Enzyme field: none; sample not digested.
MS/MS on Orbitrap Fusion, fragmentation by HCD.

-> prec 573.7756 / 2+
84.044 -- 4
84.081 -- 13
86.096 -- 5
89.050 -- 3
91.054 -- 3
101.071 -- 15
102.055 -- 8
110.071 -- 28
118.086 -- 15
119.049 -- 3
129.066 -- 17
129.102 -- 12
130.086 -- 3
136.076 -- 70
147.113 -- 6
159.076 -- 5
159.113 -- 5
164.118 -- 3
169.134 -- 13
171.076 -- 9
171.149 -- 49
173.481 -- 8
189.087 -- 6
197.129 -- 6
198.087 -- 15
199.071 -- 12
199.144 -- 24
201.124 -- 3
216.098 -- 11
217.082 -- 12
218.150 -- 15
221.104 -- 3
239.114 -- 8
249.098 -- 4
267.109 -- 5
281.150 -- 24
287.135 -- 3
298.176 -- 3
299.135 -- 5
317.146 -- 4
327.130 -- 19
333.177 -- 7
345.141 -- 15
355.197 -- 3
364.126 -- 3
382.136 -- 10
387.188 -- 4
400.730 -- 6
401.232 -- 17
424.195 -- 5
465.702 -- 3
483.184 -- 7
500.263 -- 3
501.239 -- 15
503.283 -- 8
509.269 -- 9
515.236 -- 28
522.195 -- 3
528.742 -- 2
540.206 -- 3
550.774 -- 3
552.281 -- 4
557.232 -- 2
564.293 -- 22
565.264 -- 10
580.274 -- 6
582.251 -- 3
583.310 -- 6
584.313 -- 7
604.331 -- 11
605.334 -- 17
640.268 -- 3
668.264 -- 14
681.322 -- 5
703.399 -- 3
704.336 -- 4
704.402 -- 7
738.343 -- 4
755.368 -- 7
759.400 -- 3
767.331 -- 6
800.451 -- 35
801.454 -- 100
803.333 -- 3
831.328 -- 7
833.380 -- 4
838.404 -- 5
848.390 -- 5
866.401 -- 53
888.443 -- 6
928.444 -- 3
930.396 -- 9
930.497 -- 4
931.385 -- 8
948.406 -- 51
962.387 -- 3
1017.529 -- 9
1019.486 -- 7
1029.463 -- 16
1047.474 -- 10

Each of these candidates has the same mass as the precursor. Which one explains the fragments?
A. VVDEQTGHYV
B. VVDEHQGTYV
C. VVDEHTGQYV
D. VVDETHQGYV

C.

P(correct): 0.99
Assigned peaks: 136.076 is Imm-Y, 866.401 is b8, 948.406 is y8, 171.149 is a2, 110.071 is Imm-H, 515.236 is b9(2+), 281.150 is y2, 199.144 is b2, 1029.463 is b9, 101.071 is Imm-Q, 118.086 is y1, 382.136 is DEH internal, 565.264 is precursor-NH3(2+), 1047.474 is y9, 930.396 is y8-H2O, 102.055 is Imm-E, 931.385 is y8-NH3, 483.184 is DEHT internal, 580.274 is b5, 848.390 is b8-H2O, 681.322 is b6, 838.404 is a8, 424.195 is HTGQ internal, 552.281 is a5, 84.044 is Imm-E-H2O, 833.380 is y7, 738.343 is b7, 704.336 is y6, 364.126 is DEH-H2O internal, 465.702 is y8-H2O(2+), 287.135 is TGQ internal